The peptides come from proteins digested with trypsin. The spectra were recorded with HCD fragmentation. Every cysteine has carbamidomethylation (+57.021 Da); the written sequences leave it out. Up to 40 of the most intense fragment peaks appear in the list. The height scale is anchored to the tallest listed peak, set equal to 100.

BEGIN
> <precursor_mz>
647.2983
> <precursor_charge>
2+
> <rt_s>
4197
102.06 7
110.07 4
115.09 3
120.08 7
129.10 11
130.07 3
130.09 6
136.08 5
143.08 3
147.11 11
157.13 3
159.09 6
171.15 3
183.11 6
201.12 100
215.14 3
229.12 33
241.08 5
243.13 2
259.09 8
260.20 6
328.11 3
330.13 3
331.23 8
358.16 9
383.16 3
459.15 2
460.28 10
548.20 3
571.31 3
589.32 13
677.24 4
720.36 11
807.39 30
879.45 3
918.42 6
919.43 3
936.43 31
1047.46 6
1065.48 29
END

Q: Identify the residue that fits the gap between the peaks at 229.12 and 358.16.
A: The spacing comes out at 129.04. That corresponds to glutamate (E), residue mass 129.04.

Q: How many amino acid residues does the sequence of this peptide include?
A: The peptide is 11 residues long.

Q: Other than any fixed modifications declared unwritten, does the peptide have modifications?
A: No, there is none to report.

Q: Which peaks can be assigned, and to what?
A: 147.11: y1 | 260.20: y2 | 331.23: y3 | 460.28: y4 | 589.32: y5 | 720.36: y6 | 807.39: y7 | 936.43: y8 | 1065.48: y9 | 229.12: b2 | 358.16: b3 | 129.10: y1-H2O | 130.09: y1-NH3 | 571.31: y5-H2O | 918.42: y8-H2O | 1047.46: y9-H2O | 201.12: a2 | 215.14: int LE-CO | 241.08: int EE-H2O | 243.13: int LE | 259.09: int EE | 330.13: int EEA | 102.06: immonium E

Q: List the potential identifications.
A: DLEESMEEALK
Probability correct: 0.99

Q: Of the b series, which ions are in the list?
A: b2 and b3.